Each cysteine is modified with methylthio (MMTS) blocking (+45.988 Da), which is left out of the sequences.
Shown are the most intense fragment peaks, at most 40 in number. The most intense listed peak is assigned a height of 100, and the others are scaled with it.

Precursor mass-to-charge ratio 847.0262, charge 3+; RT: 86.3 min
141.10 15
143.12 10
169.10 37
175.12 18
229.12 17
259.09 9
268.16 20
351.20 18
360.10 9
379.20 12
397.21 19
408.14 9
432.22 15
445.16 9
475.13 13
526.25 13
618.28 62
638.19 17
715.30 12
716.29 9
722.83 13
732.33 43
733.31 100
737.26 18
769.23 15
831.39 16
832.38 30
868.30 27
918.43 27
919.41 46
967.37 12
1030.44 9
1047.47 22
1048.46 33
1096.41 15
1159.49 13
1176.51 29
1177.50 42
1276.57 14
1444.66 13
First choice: VDDDEYMVEPAVEESVNGEQER [99%]
Mods: none
Elemental formula: C104H159N27O45S
Mass error: -5.4 ppm
Precursor neutral mass: 2538.057 Da
Fragment matches:
ion	m/z
y1	175.12
y3	432.22
y5	618.28
y6	732.33
y7	831.39
y8	918.43
y9	1047.47
y10	1176.51
b4	445.16
b6	737.26
b7	868.30
b8	967.37
b9	1096.41
y6-17	715.30
y9-17	1030.44
y10-17	1159.49
int(PAV)	268.16
int(DDE)	360.10
int(VEPA)	397.21
int(DEY)	408.14
int(DDDE)	475.13
int(PAVEE)	526.25

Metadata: The material is from Marchantia polymorpha. Digestion enzyme: trypsin. Tandem mass spectra were obtained on Orbitrap Exploris 480 by means of HCD fragmentation.